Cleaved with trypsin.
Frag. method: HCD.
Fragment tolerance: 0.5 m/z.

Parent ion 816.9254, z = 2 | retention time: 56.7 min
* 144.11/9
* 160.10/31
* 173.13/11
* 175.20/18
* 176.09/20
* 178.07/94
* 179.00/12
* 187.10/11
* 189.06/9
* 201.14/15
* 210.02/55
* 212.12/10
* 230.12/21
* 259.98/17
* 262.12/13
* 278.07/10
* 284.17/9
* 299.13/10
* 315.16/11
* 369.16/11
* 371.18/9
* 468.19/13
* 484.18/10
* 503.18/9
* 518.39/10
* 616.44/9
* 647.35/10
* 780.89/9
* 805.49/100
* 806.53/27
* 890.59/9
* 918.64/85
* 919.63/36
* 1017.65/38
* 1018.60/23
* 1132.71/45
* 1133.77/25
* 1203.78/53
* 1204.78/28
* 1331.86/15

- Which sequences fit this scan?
  ISTQADVIGTETLER
Probability correct: 99%
Other possibilities: none found

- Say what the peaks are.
  175.20,y1
518.39,y4
647.35,y5
805.49,y7
918.64,y8
1017.65,y9
1132.71,y10
1203.78,y11
1331.86,y12
201.14,b2
616.44,b6
284.17,b3-H2O
173.13,a2
806.53,y7 13C
919.63,y8 13C
1018.60,y9 13C
1133.77,y10 13C
1204.78,y11 13C

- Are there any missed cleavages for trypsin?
  None were missed.